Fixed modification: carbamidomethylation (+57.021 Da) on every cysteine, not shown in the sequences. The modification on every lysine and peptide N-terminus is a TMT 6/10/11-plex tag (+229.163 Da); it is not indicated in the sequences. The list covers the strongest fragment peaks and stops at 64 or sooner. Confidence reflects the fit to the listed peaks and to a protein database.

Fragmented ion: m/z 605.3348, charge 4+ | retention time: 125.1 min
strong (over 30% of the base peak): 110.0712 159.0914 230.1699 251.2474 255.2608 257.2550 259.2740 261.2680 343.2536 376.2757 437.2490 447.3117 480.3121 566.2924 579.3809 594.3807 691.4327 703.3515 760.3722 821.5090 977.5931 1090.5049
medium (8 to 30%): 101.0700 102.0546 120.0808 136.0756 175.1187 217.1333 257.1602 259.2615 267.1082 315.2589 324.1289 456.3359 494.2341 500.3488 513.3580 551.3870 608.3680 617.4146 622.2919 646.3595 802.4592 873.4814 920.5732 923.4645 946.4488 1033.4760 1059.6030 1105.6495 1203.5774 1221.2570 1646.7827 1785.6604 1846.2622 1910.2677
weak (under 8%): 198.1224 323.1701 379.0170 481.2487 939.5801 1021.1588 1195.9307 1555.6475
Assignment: ILGSKEEIGSWGHEYVR (99%)
PTMs: only the fixed ones
Formula: C104[13C]8H174N26[15N]2O31
Monoisotopic mass: 2417.3109 Da
Explained intensity: 41%
Bonds covered: 12 of 16
Protein match: 26S proteasome non-ATPase regulatory subunit 2 (MGAL_10B074769, A0A8B6HPY9)
Taxon: Mytilus galloprovincialis
Neutral mass: 2417.310 Da
Stretches of unproven order: S4-E7, Y15-V16
Labelled peaks:
m/z 175.1187: y1
m/z 437.2490: y3
m/z 566.2924: y4
m/z 703.3515: y5
m/z 760.3722: y6
m/z 946.4488: y7
m/z 1033.4760: y8
m/z 1090.5049: y9
m/z 1203.5774: y10
m/z 343.2536: b1
m/z 456.3359: b2
m/z 513.3580: b3
m/z 608.3680: b7^2
m/z 257.1602: y2-NH3
m/z 315.2589: a1
m/z 324.1289: GHE internal
m/z 102.0546: immonium E
m/z 110.0712: immonium H
m/z 136.0756: immonium Y
m/z 159.0914: immonium W
m/z 230.1699: whole tag

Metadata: Source organism: Mytilus galloprovincialis. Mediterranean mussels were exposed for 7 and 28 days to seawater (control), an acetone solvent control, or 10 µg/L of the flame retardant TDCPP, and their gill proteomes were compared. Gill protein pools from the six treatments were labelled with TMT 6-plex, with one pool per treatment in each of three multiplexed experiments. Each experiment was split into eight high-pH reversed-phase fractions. Experimental condition: run type: fraction series; material: gills; mixed conditions: control, solvent control (acetone) and TDCPP 10 µg/L at 7 and 28 days; extract: high pH reversed-phase peptide fraction; fraction: fraction 7. Peptides were produced with trypsin as the protease. Instrument: LTQ Orbitrap Elite.